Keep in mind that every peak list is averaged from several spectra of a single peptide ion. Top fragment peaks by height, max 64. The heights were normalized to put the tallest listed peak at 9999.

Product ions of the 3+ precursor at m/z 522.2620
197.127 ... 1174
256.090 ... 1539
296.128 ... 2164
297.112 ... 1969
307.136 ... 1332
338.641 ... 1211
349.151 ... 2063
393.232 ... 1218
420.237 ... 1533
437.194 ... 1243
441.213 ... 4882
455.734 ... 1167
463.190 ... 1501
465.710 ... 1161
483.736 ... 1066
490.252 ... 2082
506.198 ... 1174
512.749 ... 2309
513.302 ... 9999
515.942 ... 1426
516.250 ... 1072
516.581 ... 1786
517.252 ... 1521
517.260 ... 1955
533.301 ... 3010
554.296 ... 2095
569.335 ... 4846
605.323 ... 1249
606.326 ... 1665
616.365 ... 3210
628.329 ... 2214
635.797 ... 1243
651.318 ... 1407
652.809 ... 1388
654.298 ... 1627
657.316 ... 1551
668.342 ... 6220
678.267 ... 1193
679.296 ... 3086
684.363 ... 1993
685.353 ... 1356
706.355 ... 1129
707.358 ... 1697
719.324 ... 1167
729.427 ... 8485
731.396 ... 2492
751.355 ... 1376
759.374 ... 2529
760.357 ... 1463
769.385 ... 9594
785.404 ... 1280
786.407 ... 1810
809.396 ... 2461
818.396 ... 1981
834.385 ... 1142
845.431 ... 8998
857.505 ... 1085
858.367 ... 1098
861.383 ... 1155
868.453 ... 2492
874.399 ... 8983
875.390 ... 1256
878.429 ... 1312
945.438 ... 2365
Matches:
1) QPEVENVTNIHER	0.90
Formula: C65H105N21O24
Backbone bonds with an ion: 5 of 12
Residues whose order the peaks leave open: Q1-N6, H11-R13
Peak annotations:
  437.194 b4-NH3
  441.213 y3
  516.250 precursor-H2O+++
  516.581 precursor-NH3+++
  554.296 y4
  651.318 y5-NH3
  668.342 y5
  679.296 b6-H2O
  769.385 y6
  868.453 y7

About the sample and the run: The specimen is from Zea mays. Tandem mass spectra were obtained by CID.